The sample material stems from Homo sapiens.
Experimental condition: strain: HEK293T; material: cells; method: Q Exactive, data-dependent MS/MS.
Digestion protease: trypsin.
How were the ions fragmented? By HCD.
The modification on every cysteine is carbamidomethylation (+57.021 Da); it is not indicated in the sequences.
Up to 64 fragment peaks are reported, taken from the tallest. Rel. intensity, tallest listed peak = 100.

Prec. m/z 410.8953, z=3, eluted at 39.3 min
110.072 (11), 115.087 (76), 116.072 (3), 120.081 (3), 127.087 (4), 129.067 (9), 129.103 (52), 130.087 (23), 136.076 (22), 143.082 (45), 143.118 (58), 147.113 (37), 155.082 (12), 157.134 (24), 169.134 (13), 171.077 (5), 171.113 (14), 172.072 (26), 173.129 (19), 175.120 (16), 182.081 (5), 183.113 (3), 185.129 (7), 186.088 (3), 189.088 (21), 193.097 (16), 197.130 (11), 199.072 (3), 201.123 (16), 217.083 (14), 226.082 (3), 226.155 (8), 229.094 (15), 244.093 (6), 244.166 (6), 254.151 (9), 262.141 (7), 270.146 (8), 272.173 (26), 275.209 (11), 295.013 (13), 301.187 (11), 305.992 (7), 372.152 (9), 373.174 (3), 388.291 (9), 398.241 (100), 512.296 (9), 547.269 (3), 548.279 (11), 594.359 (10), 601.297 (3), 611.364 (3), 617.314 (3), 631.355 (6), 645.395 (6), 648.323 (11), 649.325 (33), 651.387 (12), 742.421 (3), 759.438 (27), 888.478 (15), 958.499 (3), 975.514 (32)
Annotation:
* 147.113 = y1 +K
* 275.209 = y2 +K
* 388.291 = y3 +L
* 645.395 = y5 +EQ
* 759.438 = y6 +N
* 888.478 = y7 +E
* 975.514 = y8 +S
* 143.082 = b2 +AA
* 129.103 = y1-18
* 130.087 = y1-17
* 115.087 = a2
* 372.152 = internal-NEQ
Possible peptides:
1. AALSENEQLKK (99%)
Modified residues: none; Calculated mass: 1229.6616 Da; From protein: Cyclic AMP-dependent transcription factor ATF-6 alpha (ATF6, P18850); Position in protein: 340-350; Taxon: Homo sapiens; Neutral mass: 1229.664 Da; Residues whose order the peaks leave open: E7-Q8